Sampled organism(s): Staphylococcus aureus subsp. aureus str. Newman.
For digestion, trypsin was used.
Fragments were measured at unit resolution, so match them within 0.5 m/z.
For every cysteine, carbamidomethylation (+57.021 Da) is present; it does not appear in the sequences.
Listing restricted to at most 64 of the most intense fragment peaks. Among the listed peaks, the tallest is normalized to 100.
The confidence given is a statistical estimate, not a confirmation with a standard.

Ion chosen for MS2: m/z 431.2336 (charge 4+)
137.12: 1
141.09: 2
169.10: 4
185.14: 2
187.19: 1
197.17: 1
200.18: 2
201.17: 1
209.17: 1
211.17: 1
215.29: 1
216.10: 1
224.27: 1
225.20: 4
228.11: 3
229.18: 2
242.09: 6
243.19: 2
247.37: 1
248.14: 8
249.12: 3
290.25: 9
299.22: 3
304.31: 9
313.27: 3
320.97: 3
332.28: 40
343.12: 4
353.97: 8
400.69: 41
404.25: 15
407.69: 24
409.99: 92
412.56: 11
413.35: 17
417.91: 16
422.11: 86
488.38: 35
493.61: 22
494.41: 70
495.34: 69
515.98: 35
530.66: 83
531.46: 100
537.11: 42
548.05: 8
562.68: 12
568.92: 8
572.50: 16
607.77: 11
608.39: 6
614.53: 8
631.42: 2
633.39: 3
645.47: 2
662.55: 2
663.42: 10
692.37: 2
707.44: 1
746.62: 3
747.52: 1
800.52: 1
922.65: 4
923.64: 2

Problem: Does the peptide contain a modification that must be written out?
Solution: Yes. Mods: a heavy SILAC label on R15.

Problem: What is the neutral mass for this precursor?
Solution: M = (m/z − 1.00728) × 4 = 1720.905 Da.

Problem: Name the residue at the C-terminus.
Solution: Arginine, i.e. R.

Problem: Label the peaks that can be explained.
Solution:
185.14  y1
299.22  y2
248.14  y4^2+
663.42  y6
332.28  y6^2+
400.69  y7^2+
515.98  y9^2+
572.50  y10^2+
607.77  y11^2+
494.41  y13^3+
537.11  y14^3+
242.09  b2
290.25  b5^2+
692.37  b6
922.65  b8
530.66  b9^2+
353.97  b9^3+
614.53  b11^2+
409.99  b11^3+
645.47  y6-18
225.20  b2-17
343.12  a3
923.64  b8 isotope

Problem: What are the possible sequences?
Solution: LQEHAIVMHPAPVNR[Label:13C(6)15N(4)], 99%

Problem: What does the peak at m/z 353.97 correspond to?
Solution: The peak at m/z 353.97 is assigned to b9^3+, which represents the first 9 residues (LQEHAIVMH), charge 3+.

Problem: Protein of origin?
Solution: Aspartate carbamoyltransferase catalytic subunit (pyrB, A6QGA1), residues 243 to 257.

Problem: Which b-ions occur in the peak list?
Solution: b2, b5, b6, b8, b9 and b11.